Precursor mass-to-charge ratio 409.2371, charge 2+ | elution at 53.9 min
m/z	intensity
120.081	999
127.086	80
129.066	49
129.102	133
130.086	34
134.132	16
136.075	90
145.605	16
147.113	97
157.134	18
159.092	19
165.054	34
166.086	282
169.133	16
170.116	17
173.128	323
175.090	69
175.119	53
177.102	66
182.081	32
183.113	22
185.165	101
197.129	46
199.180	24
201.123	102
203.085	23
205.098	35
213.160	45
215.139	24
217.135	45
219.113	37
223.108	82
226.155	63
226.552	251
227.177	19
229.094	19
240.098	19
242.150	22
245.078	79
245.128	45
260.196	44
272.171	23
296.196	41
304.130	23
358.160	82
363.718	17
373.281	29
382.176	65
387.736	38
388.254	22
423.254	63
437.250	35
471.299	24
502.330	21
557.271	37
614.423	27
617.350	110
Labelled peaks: 147.113 y1 +K, 260.196 y2 +I, 373.281 y3 +L, 617.350 y5 +DE, 201.123 b2 +SL, 129.102 y1-H2O, 130.086 y1-NH3, 183.113 b2-H2O, 173.128 a2
ID: SLDELIK (90%)
Mods: none | Chemical formula: C36H64N8O13 | Share of listed intensity explained: 21% | Bonds covered: 4 of 6 | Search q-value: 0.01 | Source protein: ABC transporter substrate-binding protein (CBS1_09685, A0ABX5QUI4) | Protein positions: 544-550 | Taxon: Fervidobacterium changbaicum | Neutral mass: 816.460 Da | Order taken from the database: S1-L2, D3-E4

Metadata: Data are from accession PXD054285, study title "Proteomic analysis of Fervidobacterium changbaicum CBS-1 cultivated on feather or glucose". Species: Fervidobacterium changbaicum. Conditions of this sample: strain: CBS-1; genome: CP026721. The protease here was trypsin. Instrument of acquisition: Orbitrap Exploris 480.